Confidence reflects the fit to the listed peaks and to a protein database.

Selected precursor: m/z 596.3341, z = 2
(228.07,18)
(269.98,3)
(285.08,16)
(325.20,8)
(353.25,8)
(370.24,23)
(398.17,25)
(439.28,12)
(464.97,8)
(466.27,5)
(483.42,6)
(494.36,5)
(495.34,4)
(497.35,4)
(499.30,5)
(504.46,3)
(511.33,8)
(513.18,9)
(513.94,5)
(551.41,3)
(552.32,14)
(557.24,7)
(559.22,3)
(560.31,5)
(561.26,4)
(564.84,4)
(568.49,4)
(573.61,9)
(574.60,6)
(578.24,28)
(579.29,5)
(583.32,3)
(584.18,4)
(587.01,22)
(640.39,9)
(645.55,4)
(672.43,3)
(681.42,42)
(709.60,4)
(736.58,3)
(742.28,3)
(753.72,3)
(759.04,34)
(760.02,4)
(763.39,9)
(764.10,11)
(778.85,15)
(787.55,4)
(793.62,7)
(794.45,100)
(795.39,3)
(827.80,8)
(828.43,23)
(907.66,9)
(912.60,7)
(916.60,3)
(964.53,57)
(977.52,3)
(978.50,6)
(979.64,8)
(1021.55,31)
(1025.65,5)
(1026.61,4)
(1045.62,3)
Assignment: [Carbamidomethyl]-LGGIIEIYEK
Confidence: medium
Peaks accounted for:
439.28,y3
552.32,y4
681.42,y5
794.45,y6
907.66,y7
964.53,y8
1021.55,y9
228.07,b2
285.08,b3
398.17,b4
511.33,b5
640.39,b6
916.60,b8
1045.62,b9
370.24,a4
795.39,y6 13C

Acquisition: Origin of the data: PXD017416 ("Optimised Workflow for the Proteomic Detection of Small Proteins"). Species: Bacillus subtilis subsp. subtilis str. 168. Sample conditions: strain: 168 trp+; material: cells; extract: trypsin digest; method: LTQ Orbitrap Elite, CID. The peptides result from digestion with trypsin. Dissociation method: CID. Fragments were measured at unit resolution, so match them within 0.5 m/z.